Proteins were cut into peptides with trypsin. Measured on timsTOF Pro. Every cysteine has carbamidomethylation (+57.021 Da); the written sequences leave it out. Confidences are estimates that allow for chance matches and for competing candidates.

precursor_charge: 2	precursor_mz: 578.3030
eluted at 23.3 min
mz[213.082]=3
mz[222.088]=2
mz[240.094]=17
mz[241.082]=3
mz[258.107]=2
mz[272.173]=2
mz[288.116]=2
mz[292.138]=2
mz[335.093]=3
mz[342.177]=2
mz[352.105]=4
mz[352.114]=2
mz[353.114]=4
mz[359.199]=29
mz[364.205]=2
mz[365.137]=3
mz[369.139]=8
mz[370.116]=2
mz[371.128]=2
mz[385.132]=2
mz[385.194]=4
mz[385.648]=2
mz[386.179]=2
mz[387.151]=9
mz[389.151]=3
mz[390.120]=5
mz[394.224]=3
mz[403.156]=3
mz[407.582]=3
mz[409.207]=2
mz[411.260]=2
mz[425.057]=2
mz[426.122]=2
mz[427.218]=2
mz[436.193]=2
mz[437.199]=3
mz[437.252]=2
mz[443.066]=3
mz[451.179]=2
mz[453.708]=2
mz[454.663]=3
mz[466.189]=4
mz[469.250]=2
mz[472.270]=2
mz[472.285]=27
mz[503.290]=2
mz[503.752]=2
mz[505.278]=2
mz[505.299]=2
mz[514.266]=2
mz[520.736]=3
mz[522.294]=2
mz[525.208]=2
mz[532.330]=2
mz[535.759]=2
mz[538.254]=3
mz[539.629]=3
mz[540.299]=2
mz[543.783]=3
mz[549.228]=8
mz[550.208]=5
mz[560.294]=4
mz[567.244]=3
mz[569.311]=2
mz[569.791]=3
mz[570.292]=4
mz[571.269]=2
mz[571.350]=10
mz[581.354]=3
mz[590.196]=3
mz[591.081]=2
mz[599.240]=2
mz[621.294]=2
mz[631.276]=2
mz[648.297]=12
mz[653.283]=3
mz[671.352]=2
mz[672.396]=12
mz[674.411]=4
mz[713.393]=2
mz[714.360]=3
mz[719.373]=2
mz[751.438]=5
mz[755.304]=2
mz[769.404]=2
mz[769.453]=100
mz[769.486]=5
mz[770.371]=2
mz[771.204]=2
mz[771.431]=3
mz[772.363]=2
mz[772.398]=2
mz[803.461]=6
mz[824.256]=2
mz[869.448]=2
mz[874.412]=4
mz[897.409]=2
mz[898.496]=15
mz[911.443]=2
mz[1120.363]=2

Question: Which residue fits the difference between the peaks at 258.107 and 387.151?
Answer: Between the peaks lies a gap of 129.044, matching glutamate (E), for which the residue mass is 129.043.

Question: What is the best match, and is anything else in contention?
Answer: EQEPTVLPSR - almost certain, 99%

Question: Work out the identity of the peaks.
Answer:
240.094 b(2)-H2O
241.082 b(2)-NH3
258.107 b(2)
342.177 y(3)-NH3
359.199 y(3)
369.139 b(3)-H2O
370.116 b(3)-NH3
387.151 b(3)
411.260 internal PTVL
427.218 internal EPTV
466.189 b(4)-H2O
472.285 y(4)
505.278 y(9)-NH3 2+
567.244 b(5)-H2O
569.791 p-NH3 2+
571.350 y(5)
672.396 y(6)
751.438 y(7)-H2O
769.453 y(7)
898.496 y(8)

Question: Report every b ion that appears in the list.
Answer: b2 and b3.

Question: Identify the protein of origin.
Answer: DNA gyrase subunit A (gyrA, A0A0H3C8L4), residues 162 to 171.

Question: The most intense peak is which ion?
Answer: At m/z 769.453 the ion is y(7), which denotes the last 7 residues (PTVLPSR), charge 1+.

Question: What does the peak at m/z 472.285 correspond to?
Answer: At m/z 472.285: y(4), corresponding to the last 4 residues (LPSR), charge 1+.